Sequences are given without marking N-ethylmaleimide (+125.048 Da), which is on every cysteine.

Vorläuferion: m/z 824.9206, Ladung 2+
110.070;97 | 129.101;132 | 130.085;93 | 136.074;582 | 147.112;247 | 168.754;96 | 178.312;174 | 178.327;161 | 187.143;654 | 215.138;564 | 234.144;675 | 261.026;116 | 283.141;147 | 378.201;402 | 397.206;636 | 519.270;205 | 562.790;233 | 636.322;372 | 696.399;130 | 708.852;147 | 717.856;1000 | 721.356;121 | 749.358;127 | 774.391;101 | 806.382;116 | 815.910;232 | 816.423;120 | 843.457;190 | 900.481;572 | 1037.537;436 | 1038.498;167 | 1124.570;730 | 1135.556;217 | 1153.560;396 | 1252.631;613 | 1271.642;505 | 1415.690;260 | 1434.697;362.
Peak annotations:
110.07	H immonium
129.10	y1-H2O
130.09	y1-NH3
136.07	Y immonium
147.11	y1
187.14	a2
215.14	b2
234.14	y2
378.20	b3
397.21	y3
519.27	y9 2+
562.79	y10 2+
636.32	y11 2+
708.85	y12-H2O 2+
717.86	y12 2+
749.36	b6
774.39	y13 2+
806.38	b7
815.91	parent-H2O 2+
843.46	y7
900.48	y8
1037.54	y9
1124.57	y10
1135.56	b10-H2O
1153.56	b10
1252.63	b11
1271.64	y11
1415.69	b12
1434.70	y12
Possible identities:
  TLYFSHGFSLVYSK (confidence 99%)
Chemical formula: C80H113N17O21
Error: -1.8 ppm
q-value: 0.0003
Observed mass: 1647.827 Da
Order taken from the database: F8-L10

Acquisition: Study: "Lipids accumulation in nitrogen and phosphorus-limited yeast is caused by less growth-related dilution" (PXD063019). Species listed for the study: Yarrowia lipolytica and Rhodotorula toruloides. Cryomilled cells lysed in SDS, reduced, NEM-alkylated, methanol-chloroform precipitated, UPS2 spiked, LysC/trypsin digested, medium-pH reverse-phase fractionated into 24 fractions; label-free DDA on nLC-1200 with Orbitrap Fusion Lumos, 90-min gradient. Proteolysis was carried out with trypsin. Fragmentation method: HCD.